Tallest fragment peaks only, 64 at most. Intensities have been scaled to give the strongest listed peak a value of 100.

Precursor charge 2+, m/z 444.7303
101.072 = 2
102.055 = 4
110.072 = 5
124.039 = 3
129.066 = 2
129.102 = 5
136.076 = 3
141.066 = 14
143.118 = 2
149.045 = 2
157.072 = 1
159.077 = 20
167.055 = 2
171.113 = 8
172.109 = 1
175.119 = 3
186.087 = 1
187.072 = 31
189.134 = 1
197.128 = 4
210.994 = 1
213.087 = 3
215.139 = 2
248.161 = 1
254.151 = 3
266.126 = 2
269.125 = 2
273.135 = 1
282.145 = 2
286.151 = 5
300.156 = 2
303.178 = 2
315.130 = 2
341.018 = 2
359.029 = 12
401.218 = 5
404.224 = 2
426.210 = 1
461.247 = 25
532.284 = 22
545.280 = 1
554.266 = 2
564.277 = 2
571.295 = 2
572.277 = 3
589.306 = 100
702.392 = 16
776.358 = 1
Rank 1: GEIGAGTNR[Methyl]
Assignment confidence: 0.90
Other contenders: none
Modifications: methylation on R9
Monoisotopic mass: 887.4461 Da
Explained intensity: 75%
Bond coverage: 7 of 8
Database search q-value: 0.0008
Residues the ladder does not order: G1-E2
Peak annotations:
101.072 = 2 = int GA-CO
102.055 = 4 = E immonium
110.072 = 5 = ?
124.039 = 3 = ?
129.066 = 2 = int GA
129.102 = 5 = ?
136.076 = 3 = ?
141.066 = 14 = ?
143.118 = 2 = int IG-CO
149.045 = 2 = ?
157.072 = 1 = ?
159.077 = 20 = a2
167.055 = 2 = ?
171.113 = 8 = int IG
172.109 = 1 = y1-NH3
175.119 = 3 = ?
186.087 = 1 = int GAG
187.072 = 31 = b2
189.134 = 1 = y1
197.128 = 4 = ?
210.994 = 1 = ?
213.087 = 3 = ?
215.139 = 2 = ?
248.161 = 1 = ?
254.151 = 3 = ?
266.126 = 2 = ?
269.125 = 2 = ?
273.135 = 1 = ?
282.145 = 2 = b3-H2O
286.151 = 5 = y2-NH3
300.156 = 2 = b3
303.178 = 2 = y2
315.130 = 2 = ?
341.018 = 2 = ?
359.029 = 12 = ?
401.218 = 5 = ?
404.224 = 2 = y3
426.210 = 1 = ?
461.247 = 25 = y4
532.284 = 22 = y5
545.280 = 1 = ?
554.266 = 2 = ?
564.277 = 2 = ?
571.295 = 2 = y6-H2O
572.277 = 3 = y6-NH3
589.306 = 100 = y6
702.392 = 16 = y7
776.358 = 1 = ?

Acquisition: This one is from Bacillus subtilis subsp. subtilis str. 168. Proteins were proteolysed with trypsin. Instrument for these spectra: Q Exactive.